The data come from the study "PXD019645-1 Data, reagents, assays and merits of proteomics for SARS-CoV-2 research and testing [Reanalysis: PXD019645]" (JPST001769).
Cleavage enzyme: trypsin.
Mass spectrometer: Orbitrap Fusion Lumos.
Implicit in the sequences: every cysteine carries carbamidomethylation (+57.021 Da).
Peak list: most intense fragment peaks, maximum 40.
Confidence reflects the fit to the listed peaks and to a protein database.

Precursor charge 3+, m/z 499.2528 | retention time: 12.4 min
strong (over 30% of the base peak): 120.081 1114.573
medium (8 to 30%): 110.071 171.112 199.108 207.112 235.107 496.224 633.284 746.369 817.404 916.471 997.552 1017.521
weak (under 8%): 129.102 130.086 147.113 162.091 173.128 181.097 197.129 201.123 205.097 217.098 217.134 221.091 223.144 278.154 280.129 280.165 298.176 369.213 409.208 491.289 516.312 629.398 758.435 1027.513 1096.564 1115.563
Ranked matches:
#1 FSFPTVALHSMMK	99%
Chemical formula: C69H106N16O17S2
Theoretical neutral mass: 1494.7363 Da
Precursor error: +0.2 ppm
Explained intensity: 86%
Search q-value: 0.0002
Observed mass: 1494.737 Da
Order taken from the database: F1-S2
Annotation: {"110.071": "immonium H", "120.081": "immonium F", "129.102": "y1-H2O", "130.086": "y1-NH3", "147.113": "y1", "171.112": "int(VA)", "173.128": "int(TV-CO)", "181.097": "int(PT-H2O)", "199.108": "int(PT)", "201.123": "int(TV)", "205.097": "y3²⁺", "207.112": "a2", "217.098": "b2-H2O", "235.107": "b2", "278.154": "y2", "280.165": "int(PTV-H2O)", "298.176": "int(PTV)", "369.213": "int(PTVA)", "409.208": "y7²⁺", "496.224": "y4", "633.284": "y5", "746.369": "y6", "817.404": "y7", "916.471": "y8", "1017.521": "y9", "1096.564": "y10-H2O", "1114.573": "y10"}